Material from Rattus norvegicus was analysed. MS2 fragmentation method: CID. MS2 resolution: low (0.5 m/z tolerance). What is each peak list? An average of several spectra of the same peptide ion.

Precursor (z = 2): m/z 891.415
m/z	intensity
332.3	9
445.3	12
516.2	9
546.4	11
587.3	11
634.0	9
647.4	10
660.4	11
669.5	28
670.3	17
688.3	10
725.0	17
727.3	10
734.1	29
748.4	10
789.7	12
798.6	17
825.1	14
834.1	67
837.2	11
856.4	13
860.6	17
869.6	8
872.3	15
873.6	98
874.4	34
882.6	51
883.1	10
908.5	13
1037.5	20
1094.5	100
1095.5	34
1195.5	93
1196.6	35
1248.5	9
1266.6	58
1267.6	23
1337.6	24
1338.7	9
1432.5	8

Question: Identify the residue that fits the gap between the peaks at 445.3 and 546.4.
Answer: The step is 101.1; threonine (T) has residue mass 101.0 and matches it.

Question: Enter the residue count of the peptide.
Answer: 17 residues in total.

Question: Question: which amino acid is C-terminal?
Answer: K = lysine.

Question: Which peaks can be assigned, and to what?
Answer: y3 = 332.3 | y4 = 445.3 | b5 = 516.2 | y5 = 546.4 | b6 = 587.3 | y12(2+) = 634.0 | y6 = 647.4 | y13-18(2+) or a7 = 660.4 | y13(2+) = 669.5 | b7 = 688.3 | y14-18(2+) = 725.0 | b8-18 = 727.3 | y14(2+) = 734.1 | y7 = 748.4 | y15(2+) = 798.6 | y16-18(2+) = 825.1 | y16(2+) = 834.1 | b9-18 = 856.4 | precursor-18(2+) = 882.6 | y8 = 908.5 | y9 = 1037.5 | y10 = 1094.5 | y10 iso1 = 1095.5 | y11 = 1195.5 | y11 iso1 = 1196.6 | y12 = 1266.6 | y12 iso1 = 1267.6 | y13 = 1337.6 | y13 iso1 = 1338.7 | b14-18 = 1432.5

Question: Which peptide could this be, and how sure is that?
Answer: DAEEAATGEC[Carbamidomethyl]TTTLGKK
Conf.: 99%
Could also be: nothing close

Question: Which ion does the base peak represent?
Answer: You are looking at y10 at m/z 1094.5, which corresponds to the last 10 residues (GECTTTLGKK), charge 1+.

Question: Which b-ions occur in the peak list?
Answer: b5, b6 and b7.

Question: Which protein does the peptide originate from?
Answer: T-kininogen 1 (Map1, P01048), residues 98 to 114 (shared; other genes: 1).